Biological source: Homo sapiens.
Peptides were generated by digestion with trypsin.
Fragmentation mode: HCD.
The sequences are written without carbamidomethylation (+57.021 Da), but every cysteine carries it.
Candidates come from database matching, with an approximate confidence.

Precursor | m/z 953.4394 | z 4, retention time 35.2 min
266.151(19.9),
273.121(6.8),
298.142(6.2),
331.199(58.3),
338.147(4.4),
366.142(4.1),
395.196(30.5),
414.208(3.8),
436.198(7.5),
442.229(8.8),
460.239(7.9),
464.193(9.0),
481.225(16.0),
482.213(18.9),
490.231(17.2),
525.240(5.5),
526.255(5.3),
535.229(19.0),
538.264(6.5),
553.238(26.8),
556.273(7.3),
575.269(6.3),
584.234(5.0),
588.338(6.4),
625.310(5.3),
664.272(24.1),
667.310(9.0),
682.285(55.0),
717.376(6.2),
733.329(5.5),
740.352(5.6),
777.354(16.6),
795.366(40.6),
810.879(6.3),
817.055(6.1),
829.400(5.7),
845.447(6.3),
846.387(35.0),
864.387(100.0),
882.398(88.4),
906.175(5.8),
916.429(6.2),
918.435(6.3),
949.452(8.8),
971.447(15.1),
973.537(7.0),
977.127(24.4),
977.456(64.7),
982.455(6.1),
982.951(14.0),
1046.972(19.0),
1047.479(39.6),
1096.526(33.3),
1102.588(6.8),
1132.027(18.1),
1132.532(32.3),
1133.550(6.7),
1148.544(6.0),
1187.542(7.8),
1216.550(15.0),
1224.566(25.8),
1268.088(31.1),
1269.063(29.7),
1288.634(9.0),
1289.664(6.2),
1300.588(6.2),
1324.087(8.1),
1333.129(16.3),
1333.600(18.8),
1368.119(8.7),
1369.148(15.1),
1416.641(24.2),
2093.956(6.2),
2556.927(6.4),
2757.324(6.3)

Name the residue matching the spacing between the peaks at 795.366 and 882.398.
The gap is 87.032, which matches serine (S), residue mass 87.032.

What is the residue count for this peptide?
Length: 34 residues.

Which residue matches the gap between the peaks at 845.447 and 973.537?
Gap 128.090: lysine (K), residue mass 128.095.

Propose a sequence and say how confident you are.
EQSHAEISPPAESGQAVEECKEEGEEKQEKEPSK (0.99)

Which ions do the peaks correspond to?
b8-18 at 864.387, b8 at 882.398, y26^3 M+1 at 977.456, y3 at 331.199, b6 at 682.285, b7 at 795.366, y17^2 M+1 at 1047.479, y18^2 at 1096.526, y19^2 M+1 at 1132.532, y22^2 at 1268.088, PPAE internal at 395.196, b5 at 553.238, y21^2 at 1224.566, y26^3 at 977.127, y25^2 at 1416.641, b6-18 at 664.272, PPA internal at 266.151, b5-18 at 535.229, y17^2 at 1046.972, y19^2 at 1132.027, b9^2 at 490.231, b7-18 at 777.354, b9-18^2 at 481.225, y16^2 M+1 at 982.951, b4-18 at 464.193, y11 at 1288.634, y4-18 at 442.229, y24^2 at 1368.119, y23-17^2 at 1324.087, y4 at 460.239, y20-17^2 at 1187.542, y8 at 973.537, y9 at 1102.588, SGQ internal at 273.121, y5 at 588.338, y7 at 845.447, PAE internal at 298.142, y6 at 717.376, y16^2 at 982.455, y14-17^2 at 829.400, HAE internal at 338.147

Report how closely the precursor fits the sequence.
Calculation gives m/z 953.4366, hence an error of +2.9 ppm.